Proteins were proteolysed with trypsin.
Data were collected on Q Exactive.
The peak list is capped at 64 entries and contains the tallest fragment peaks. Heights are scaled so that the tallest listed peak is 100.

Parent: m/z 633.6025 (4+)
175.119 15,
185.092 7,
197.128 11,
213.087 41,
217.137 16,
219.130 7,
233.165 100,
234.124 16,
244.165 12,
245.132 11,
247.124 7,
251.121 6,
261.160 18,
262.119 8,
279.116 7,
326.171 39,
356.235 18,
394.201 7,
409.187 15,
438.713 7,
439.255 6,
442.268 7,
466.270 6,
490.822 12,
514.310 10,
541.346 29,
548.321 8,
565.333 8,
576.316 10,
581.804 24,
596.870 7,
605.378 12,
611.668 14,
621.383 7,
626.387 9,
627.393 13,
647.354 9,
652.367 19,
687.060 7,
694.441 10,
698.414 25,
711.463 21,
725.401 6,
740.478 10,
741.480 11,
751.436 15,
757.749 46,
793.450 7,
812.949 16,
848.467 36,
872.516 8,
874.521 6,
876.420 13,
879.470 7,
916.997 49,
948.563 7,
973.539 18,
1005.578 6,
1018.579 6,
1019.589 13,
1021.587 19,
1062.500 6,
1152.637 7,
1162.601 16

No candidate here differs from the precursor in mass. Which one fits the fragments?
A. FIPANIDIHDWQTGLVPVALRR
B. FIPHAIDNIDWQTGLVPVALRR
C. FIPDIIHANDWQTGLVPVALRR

Result: C, FIPDIIHANDWQTGLVPVALRR. Matched fragment ions of the b and y series: 10 for A, 10 for B and 16 for C.

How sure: 99%
Annotation:
175.119  y1
185.092  PD-CO internal
197.128  VP internal
213.087  PD internal
233.165  a2
261.160  b2
326.171  IPD internal
356.235  y6++
439.255  IPDI internal
490.822  y9++
541.346  y10++
576.316  PDIIH internal
605.378  y11++
611.668  y16+++
647.354  PDIIHA internal
687.060  y18+++
694.441  y6-NH3
698.414  y12++
711.463  y6
725.401  y19+++
757.749  y20+++
812.949  y14++
848.467  y15++
916.997  y16++
973.539  y17++